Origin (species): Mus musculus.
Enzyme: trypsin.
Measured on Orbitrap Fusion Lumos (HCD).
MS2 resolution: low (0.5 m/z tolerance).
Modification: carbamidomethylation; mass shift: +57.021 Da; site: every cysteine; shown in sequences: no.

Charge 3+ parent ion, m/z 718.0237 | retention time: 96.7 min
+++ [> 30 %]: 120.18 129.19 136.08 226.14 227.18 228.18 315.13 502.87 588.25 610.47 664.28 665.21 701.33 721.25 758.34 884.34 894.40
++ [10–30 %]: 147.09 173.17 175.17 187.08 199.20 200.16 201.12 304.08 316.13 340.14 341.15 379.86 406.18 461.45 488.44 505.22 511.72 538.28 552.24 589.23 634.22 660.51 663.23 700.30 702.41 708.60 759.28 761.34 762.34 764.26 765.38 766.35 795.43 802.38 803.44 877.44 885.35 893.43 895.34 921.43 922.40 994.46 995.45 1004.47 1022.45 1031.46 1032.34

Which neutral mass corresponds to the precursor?
2151.049 Da, obtained as 3 × (m/z − 1.00728).

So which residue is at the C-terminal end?
Residue: lysine (K).

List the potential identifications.
1) RSGSSIIGYTVFYSEVGSDK | very strong

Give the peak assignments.
120.18 -> imm(F), 129.19 -> a1 or y1-H2O, 136.08 -> imm(Y), 147.09 -> y1, 175.17 -> y3++, 379.86 -> b8++, 406.18 -> y4, 461.45 -> b9++, 502.87 -> b10-H2O++, 505.22 -> y5, 511.72 -> b10++, 552.24 -> b11-H2O++, 588.25 -> b6, 589.23 -> b6 isotope, 634.22 -> y6, 701.33 -> b7, 702.41 -> b7 isotope, 721.25 -> y7, 758.34 -> b8, 759.28 -> b8 isotope, 884.34 -> y8, 885.35 -> y8 isotope, 893.43 -> a9 or b17-H2O++, 921.43 -> b9, 994.46 -> b19-H2O++ or a10, 1004.47 -> b10-H2O, 1022.45 -> b10, 1031.46 -> y9, 1032.34 -> y9 isotope